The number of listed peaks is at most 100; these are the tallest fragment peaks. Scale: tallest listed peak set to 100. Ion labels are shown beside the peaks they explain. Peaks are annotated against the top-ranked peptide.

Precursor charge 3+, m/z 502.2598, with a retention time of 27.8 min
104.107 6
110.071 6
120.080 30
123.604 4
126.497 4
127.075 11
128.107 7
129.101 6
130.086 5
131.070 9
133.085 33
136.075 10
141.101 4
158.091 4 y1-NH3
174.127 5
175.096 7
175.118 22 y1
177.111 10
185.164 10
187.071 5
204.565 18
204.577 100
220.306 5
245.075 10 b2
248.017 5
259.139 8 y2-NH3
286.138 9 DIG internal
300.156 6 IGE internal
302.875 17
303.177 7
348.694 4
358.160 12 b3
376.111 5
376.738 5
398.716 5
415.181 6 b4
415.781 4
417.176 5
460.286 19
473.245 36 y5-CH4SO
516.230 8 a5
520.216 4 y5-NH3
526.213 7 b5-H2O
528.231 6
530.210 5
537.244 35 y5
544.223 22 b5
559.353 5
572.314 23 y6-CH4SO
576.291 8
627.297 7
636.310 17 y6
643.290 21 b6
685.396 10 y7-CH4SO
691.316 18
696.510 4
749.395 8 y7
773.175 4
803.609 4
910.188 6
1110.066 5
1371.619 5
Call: (+42.01)-SDIGEVILVGGM(+15.99)TR - high, 90%
Taxon: Mus musculus
Residues the ladder does not order: S1-D2, G10-T13

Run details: The sample material stems from Mus musculus. Sample conditions: treatment: anti-DBT antibody pull-down. The proteins were cleaved with trypsin. Precursors were fragmented using HCD; instrument: Q Exactive.